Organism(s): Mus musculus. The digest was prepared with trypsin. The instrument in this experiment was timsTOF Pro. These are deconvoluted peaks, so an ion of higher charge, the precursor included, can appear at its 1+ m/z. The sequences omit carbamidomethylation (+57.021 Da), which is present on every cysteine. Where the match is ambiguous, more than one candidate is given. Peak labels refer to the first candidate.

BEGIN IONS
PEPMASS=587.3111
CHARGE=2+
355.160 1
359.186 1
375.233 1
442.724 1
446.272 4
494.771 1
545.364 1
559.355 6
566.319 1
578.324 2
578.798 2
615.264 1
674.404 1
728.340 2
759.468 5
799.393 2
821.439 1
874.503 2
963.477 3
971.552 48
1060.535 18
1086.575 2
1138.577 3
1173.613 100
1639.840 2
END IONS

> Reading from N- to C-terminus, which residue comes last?
The residue is arginine (R).

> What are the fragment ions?
1173.613 (parent) | 971.552 (y8) | 559.355 (y5) | 759.468 (y6) | 446.272 (y4) | 874.503 (y7) | 799.393 (b7) | 578.798 (parent-NH3++) | 728.340 (b6) | 1086.575 (y9) | 615.264 (b5) | 375.233 (y3)

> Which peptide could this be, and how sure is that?
SDPDK(+72.02)LATVR
How sure: good, 90%

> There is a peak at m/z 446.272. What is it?
At m/z 446.272 the ion is y4, which denotes the last 4 residues (ATVR), charge 1+.

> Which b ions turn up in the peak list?
b5, b6 and b7.